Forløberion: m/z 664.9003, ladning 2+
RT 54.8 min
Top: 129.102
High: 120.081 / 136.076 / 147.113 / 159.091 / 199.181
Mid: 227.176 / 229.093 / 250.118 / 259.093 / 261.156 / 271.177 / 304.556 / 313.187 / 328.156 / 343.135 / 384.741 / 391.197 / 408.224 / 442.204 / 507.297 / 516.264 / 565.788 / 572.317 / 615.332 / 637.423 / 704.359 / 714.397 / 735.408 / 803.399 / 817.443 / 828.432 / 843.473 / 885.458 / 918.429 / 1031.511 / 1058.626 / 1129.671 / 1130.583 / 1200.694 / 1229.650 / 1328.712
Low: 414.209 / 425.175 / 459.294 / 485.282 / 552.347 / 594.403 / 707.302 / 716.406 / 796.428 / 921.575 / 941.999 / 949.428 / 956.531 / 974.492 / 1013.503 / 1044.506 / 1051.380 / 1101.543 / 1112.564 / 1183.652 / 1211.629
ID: KAAPLIVEVFNK (0.99)
Monoisotopic mass: 1327.7864 Da; Precursor mass error: -0.2 ppm; Bonds covered: 8 of 11; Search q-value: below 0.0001; Observed mass: 1327.786 Da
Explained peaks:
* 120.081 = imm. F
* 129.102 = y1-H2O
* 147.113 = y1
* 261.156 = y2
* 271.177 = b3
* 391.197 = y3-NH3
* 408.224 = y3
* 507.297 = y4
* 594.403 = b6
* 735.408 = y6
* 921.575 = b9
* 1058.626 = y9
* 1129.671 = y10
* 1183.652 = y11-NH3
* 1200.694 = y11

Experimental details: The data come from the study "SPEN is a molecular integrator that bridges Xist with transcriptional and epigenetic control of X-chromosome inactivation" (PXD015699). The sample is from Mus musculus. Sample conditions: material: nuclear extract; extract: GFP-trap immunoprecipitate. The protease here was trypsin. Fragmentation: HCD; instrument: Q Exactive HF-X.